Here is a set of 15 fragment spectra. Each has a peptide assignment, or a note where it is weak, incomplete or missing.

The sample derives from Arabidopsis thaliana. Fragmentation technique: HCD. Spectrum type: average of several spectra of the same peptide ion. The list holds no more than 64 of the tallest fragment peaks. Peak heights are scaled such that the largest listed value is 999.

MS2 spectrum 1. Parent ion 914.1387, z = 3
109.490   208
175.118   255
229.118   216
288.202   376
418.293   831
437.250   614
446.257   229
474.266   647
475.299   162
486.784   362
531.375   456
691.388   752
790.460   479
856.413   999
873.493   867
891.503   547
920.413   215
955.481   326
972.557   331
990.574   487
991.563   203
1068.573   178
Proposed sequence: [+304.2054]-LGSEVTVVEFAGDIVPSM[+15.9949]DGEIR (probable, 90%)
Explained intensity: 79%
Matched peaks:
* 856.413 = y8-CH4SO
* 873.493 = b6-H2O
* 418.293 = b1
* 691.388 = b4
* 474.266 = y4
* 891.503 = b6
* 990.574 = b7
* 790.460 = b5
* 288.202 = y2
* 972.557 = b7-H2O
* 955.481 = y9-CH4SO
* 175.118 = y1
* 229.118 = internal-EV
* 920.413 = y8
* 991.563 = b7 isotope
* 1068.573 = y10-CH4SO

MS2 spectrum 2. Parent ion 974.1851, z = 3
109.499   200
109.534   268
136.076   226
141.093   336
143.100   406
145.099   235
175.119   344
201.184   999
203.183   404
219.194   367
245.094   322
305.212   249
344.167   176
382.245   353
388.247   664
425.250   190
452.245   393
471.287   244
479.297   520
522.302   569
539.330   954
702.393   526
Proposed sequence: [+304.2054]-M[+15.9949]TPTK[+304.2054]PM[+15.9949]VVETFSEYPPLGR (possible, 60%)
Matched peaks:
* 539.330 = y5
* 522.302 = y5-NH3
* 702.393 = y6
* 452.245 = b1
* 175.119 = y1
* 305.212 = whole tag
* 136.076 = imm(Y)
* 425.250 = y4-NH3
* 344.167 = internal-PM[+15.9949]V

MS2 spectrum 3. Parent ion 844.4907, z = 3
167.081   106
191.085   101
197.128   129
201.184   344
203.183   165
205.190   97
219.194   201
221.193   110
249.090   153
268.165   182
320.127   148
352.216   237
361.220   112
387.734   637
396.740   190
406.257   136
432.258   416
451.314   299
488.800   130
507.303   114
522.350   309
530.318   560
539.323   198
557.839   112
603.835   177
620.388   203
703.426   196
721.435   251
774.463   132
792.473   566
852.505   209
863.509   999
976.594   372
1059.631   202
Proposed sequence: [+304.2054]-TTLTAALTM[+15.9949]ALASIGSSVAK[+304.2054] (confident, 99%)
Explained intensity: 50%
Matched peaks:
* 863.509 = b6
* 792.473 = b5
* 976.594 = b7
* 522.350 = y2
* 451.314 = y1
* 721.435 = b4
* 852.505 = y6
* 620.388 = b3
* 1059.631 = b8-H2O
* 703.426 = b4-H2O
* 249.090 = internal-TM[+15.9949]
* 320.127 = internal-TM[+15.9949]A
* 406.257 = b1
* 774.463 = b5-H2O
* 507.303 = b2

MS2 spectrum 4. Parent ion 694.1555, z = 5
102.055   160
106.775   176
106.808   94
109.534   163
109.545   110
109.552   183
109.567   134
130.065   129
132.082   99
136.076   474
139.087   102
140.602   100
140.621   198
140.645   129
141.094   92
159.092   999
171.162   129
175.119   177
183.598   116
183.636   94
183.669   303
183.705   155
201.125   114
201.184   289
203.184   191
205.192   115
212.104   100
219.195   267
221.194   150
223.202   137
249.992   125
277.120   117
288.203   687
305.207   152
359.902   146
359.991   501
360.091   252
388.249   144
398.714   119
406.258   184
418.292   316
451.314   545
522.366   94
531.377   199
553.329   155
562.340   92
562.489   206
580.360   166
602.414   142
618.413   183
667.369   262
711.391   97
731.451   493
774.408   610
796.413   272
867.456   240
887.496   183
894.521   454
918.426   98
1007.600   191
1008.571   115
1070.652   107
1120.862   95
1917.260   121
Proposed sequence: [+304.2054]-TFNEALDTTQTVIWNGPMGVFEMEK[+304.2054] (probable, 90%)
Explained intensity: 25%
Matched peaks:
* 159.092 = imm(W)
* 451.314 = y1
* 796.413 = b4
* 667.369 = b3
* 867.456 = b5
* 406.258 = b1
* 580.360 = y2
* 102.055 = imm(E)
* 553.329 = b2
* 305.207 = whole tag
* 711.391 = y3
* 562.340 = y2-H2O

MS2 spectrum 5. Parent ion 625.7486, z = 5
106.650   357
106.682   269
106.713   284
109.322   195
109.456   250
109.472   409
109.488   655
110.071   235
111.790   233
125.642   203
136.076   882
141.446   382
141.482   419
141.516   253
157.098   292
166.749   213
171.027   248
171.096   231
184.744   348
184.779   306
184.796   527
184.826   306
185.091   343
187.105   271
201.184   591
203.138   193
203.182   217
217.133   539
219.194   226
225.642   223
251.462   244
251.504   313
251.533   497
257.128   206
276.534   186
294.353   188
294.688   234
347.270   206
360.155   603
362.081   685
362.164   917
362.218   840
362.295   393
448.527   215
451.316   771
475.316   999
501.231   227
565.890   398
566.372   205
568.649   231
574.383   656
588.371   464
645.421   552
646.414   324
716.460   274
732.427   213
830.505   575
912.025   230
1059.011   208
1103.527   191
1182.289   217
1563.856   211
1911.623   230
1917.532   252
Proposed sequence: [+304.2054]-GLVAANVIPSPFDYADVVTTTTHK[+304.2054] (probable, 90%)
Explained intensity: 29%
Matched peaks:
* 475.316 = b2
* 136.076 = imm(Y)
* 451.316 = y1
* 574.383 = b3
* 360.155 = internal-PFD
* 830.505 = b6
* 645.421 = b4
* 588.371 = y2
* 646.414 = b4 isotope
* 716.460 = b5
* 110.071 = imm(H)
* 294.688 = y2++
* 257.128 = internal-AAN

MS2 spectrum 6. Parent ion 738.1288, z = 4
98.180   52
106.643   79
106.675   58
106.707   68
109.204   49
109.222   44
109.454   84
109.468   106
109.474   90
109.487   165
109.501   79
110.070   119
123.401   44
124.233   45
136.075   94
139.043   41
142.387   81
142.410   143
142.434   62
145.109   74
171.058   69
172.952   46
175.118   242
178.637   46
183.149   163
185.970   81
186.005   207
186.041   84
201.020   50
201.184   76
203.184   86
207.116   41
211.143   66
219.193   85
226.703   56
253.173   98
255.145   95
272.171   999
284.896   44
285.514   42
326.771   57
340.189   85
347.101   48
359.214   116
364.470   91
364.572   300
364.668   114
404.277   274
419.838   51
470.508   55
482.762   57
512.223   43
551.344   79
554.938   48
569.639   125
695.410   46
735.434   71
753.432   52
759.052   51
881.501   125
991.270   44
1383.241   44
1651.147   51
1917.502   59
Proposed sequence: [+304.2054]-VFTTAGVPIEWEEHYVGTEIDPR (probable, 90%)
Explained intensity: 35%
Matched peaks:
* 272.171 = y2
* 404.277 = b1
* 175.118 = y1
* 881.501 = b6
* 110.070 = imm(H)
* 255.145 = y2-NH3
* 136.075 = imm(Y)
* 340.189 = internal-PIE
* 551.344 = b2
* 735.434 = b4-H2O
* 753.432 = b4

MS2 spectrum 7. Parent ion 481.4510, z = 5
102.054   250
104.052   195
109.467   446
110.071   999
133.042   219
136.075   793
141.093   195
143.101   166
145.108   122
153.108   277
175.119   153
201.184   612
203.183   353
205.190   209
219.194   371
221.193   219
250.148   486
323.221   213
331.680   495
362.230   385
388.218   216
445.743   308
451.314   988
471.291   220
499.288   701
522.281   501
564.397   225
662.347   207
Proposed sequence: [+304.2054]-GHYLNATAGTC[+57.0215]EEMIK[+304.2054] (probable, 90%)
Explained intensity: 65%
Matched peaks:
* 110.071 = imm(H)
* 451.314 = y1
* 136.075 = imm(Y)
* 499.288 = b2
* 522.281 = b7-H2O++
* 331.680 = b3++
* 250.148 = b2++
* 362.230 = b1
* 102.054 = imm(E)
* 564.397 = y2
* 471.291 = a2
* 133.042 = imm(C(cam))
* 388.218 = b4++
* 662.347 = b3
* 104.052 = imm(M)

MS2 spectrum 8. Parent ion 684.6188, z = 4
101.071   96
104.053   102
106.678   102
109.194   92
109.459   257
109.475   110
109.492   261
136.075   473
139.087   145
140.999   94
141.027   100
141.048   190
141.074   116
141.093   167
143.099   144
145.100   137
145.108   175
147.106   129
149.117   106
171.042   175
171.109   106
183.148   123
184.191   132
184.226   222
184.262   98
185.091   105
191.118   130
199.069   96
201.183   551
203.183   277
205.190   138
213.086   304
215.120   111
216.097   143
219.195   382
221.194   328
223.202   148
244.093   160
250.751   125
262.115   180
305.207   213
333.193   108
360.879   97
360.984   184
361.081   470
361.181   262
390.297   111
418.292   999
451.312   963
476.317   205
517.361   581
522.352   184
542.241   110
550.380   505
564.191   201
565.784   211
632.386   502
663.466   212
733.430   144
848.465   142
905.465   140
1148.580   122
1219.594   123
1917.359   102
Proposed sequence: [+304.2054]-LVDTN[+0.9840]GAGDAFVGGFMSQLVK[+304.2054] (confident, 99%)
Explained intensity: 40%
Matched peaks:
* 418.292 = b1
* 451.312 = y1
* 517.361 = b2
* 550.380 = y2
* 632.386 = b3
* 361.181 = internal-FVGG
* 305.207 = whole tag
* 663.466 = y3
* 262.115 = internal-GGF
* 244.093 = internal-N[+0.9840]GA
* 733.430 = b4
* 848.465 = b5
* 905.465 = b6
* 1219.594 = b10
* 1148.580 = b9
* 390.297 = a1
* 104.053 = imm(M)
* 101.071 = imm(Q)

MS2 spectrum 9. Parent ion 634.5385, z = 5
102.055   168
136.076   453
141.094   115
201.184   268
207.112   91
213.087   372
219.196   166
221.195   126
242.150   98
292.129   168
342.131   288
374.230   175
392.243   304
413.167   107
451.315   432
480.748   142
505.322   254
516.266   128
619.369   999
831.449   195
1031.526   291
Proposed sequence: [+304.2054]-SINPDEAVAYGAAVQGAILSGEGNEK[+304.2054] (possible, 60%)
Matched peaks:
* 619.369 = b3
* 136.076 = imm(Y)
* 451.315 = y1
* 213.087 = internal-PD
* 392.243 = b1
* 1031.526 = b7
* 342.131 = internal-PDE
* 505.322 = b2
* 831.449 = b5
* 292.129 = internal-AYG
* 102.055 = imm(E)
* 413.167 = internal-PDEA
* 242.150 = internal-AVA

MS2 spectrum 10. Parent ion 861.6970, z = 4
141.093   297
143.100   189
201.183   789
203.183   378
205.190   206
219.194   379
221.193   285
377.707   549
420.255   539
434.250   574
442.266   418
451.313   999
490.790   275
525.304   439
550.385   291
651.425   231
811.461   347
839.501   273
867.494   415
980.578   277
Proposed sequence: [+304.2054]-HTGPGILSM[+15.9949]ANAGPNTNGSQFFIC[+57.0215]TVK[+304.2054] (probable, 90%)
Explained intensity: 62%
Matched peaks:
* 451.313 = y1
* 434.250 = b6++
* 377.707 = b5++
* 525.304 = b2-H2O
* 442.266 = b1
* 867.494 = b6
* 811.461 = y4
* 550.385 = y2
* 980.578 = b7
* 490.790 = b7++
* 839.501 = a6
* 651.425 = y3

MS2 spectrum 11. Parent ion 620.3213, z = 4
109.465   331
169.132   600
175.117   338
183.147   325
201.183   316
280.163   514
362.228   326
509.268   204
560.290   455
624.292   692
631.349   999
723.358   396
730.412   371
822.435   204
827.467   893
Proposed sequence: [+304.2054]-GM[+15.9949]DVVDM[+15.9949]GNPLSVPVGGATLGR (probable, 90%)
Explained intensity: 70%
Matched peaks:
* 631.349 = y7
* 827.467 = y9
* 624.292 = b3
* 560.290 = b3-CH4SO
* 723.358 = b4
* 730.412 = y8
* 175.117 = y1
* 362.228 = b1
* 822.435 = b5
* 509.268 = b2

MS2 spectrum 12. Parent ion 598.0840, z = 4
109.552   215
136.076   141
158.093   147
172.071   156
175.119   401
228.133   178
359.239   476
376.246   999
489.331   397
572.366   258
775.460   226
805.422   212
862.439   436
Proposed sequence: [+304.2054]-ALTNAIGNLNLQGPYADALR (probable, 90%)
Explained intensity: 95%
Matched peaks:
* 376.246 = b1
* 359.239 = y3
* 862.439 = y8
* 175.119 = y1
* 489.331 = b2
* 572.366 = b3-H2O
* 775.460 = b5
* 805.422 = y7
* 228.133 = internal-NL
* 172.071 = internal-GN
* 158.093 = y1-NH3
* 136.076 = imm(Y)

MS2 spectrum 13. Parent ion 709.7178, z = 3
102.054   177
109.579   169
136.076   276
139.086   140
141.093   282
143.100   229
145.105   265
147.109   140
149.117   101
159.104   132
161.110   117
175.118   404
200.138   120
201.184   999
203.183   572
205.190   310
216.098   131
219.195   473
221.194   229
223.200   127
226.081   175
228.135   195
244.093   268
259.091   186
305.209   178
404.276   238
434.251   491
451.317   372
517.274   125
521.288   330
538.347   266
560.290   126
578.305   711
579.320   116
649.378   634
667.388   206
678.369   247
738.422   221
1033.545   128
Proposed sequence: [+304.2054]-ESGVINEQN[+0.9840]LAESK[+304.2054] (possible, 50%); alternatively [+304.2054]-ESGVINEQ[+0.9840]NLAESK[+304.2054] (possible, 45%)
Too few site-determining ions to place the modification firmly.
Matched peaks (first sequence):
* 578.305 = b3
* 649.378 = y3-H2O
* 434.251 = b1
* 451.317 = y1
* 521.288 = b2
* 538.347 = y2
* 738.422 = y4
* 667.388 = y3
* 305.209 = whole tag
* 102.054 = imm(E)
* 1033.545 = b7
* 560.290 = b3-H2O
* 517.274 = y11+++

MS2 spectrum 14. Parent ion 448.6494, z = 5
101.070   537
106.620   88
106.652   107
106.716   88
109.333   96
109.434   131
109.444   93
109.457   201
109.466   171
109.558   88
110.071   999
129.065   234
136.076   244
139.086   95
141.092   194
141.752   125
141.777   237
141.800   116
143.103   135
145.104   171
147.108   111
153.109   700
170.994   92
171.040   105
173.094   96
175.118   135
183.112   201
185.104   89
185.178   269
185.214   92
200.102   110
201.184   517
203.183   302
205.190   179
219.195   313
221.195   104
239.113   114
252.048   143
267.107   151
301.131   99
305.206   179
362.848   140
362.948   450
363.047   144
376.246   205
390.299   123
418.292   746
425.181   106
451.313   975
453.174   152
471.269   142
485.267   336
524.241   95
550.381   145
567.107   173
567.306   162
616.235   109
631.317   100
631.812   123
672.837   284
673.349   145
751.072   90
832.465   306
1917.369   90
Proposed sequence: [+304.2054]-IVGEEHYETAQQVK[+304.2054] (probable, 90%)
Explained intensity: 40%
Matched peaks:
* 110.071 = imm(H)
* 451.313 = y1
* 418.292 = b1
* 101.070 = imm(Q)
* 485.267 = b6++
* 832.465 = b5
* 672.837 = b9-H2O++
* 136.076 = imm(Y)
* 305.206 = whole tag
* 453.174 = internal-GEEH
* 673.349 = b9-H2O++ isotope
* 550.381 = y2
* 390.299 = a1
* 631.812 = b8++ isotope
* 631.317 = b8++

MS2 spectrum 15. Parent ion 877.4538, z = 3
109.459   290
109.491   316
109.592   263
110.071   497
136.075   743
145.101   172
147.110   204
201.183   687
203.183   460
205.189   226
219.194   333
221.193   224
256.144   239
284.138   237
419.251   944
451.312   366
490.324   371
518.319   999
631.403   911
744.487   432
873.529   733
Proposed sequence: [+304.2054]-NVLLEFYAPWC[+57.0215]GHC[+57.0215]QK[+304.2054] (possible, 60%); alternatively [+304.2054]-NVLIEFYAPWC[+57.0215]GHC[+57.0215]QK[+304.2054] (unlikely, 30%)
These differ only by I and L, which have the same mass.
Matched peaks (first sequence):
* 518.319 = b2
* 419.251 = b1
* 631.403 = b3
* 136.075 = imm(Y)
* 873.529 = b5
* 110.071 = imm(H)
* 744.487 = b4
* 490.324 = a2
* 451.312 = y1
* 256.144 = internal-PW-CO
* 284.138 = internal-PW